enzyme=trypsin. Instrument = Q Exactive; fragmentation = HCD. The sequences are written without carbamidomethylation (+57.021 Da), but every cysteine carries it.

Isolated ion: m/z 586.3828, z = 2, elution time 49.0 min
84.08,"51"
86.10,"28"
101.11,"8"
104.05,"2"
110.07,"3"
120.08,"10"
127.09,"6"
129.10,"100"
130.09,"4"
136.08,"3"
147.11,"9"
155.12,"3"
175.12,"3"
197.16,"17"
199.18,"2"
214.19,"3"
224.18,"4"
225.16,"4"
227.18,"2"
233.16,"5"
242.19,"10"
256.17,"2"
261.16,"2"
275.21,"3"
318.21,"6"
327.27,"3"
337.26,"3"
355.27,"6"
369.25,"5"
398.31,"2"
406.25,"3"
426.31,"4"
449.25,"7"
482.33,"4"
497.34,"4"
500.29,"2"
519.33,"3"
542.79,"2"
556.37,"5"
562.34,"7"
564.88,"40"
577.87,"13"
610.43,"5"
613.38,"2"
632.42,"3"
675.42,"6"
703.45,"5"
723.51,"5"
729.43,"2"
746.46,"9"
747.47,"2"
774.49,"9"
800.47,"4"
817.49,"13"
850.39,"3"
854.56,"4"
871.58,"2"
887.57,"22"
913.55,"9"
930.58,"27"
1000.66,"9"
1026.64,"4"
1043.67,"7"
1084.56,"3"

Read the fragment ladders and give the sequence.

Neutral mass 1170.751 Da (precursor m/z 586.3828, 2+).

y series (read from the C-terminus; start 19.018, water plus a proton):
y1 147.11: +128.09 = K
y2 318.21: +171.10 = K(+43.01)
y3 449.25: +131.04 = M
y4 562.34: +113.09 = L/I
y5 675.42: +113.08 = L/I
y6 746.46: +71.04 = A
y7 817.49: +71.03 = A
y8 930.58: +113.09 = L/I
y9 1043.67: +113.09 = L/I
Difference between MH+ and the last y ion: 128.09 = K

b series, N-terminal residue first, counted from a proton (1.007):
b2 242.19: +241.18 = perhaps K + L/I (order unknown)
b3 355.27: +113.08 = L/I
b4 426.31: +71.04 = A
b5 497.34: +71.03 = A
b6 610.43: +113.09 = L/I
b7 723.51: +113.08 = L/I
b8 854.56: +131.05 = M
MH+ - H2O - last b ion: 299.19 = a stretch of undetermined residues

The assignment is KILAAIIMK(carb)K, and calculation gives its mass as 1170.752 Da. Caveat: nothing in these steps tells L from I.

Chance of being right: 90%
Ions assigned: 84.08 = imm(K-NH3) | 86.10 = imm(L/I) | 101.11 = a1 | 104.05 = imm(M) | 129.10 = y1-H2O | 130.09 = y1-NH3 | 147.11 = y1 | 214.19 = a2 | 224.18 = b2-H2O | 225.16 = b2-NH3 | 242.19 = b2 | 256.17 = int(LAA) | 318.21 = y2 | 327.27 = a3 | 337.26 = b3-H2O | 355.27 = b3 | 369.25 = int(ILAA) | 398.31 = a4 | 426.31 = b4 | 449.25 = y3 | 497.34 = b5 | 562.34 = y4 | 577.87 = precursor-NH3++ | 610.43 = b6 | 675.42 = y5 | 723.51 = b7 | 729.43 = y6-NH3 | 746.46 = y6 | 800.47 = y7-NH3 | 817.49 = y7 | 854.56 = b8 | 913.55 = y8-NH3 | 930.58 = y8 | 1026.64 = y9-NH3 | 1043.67 = y9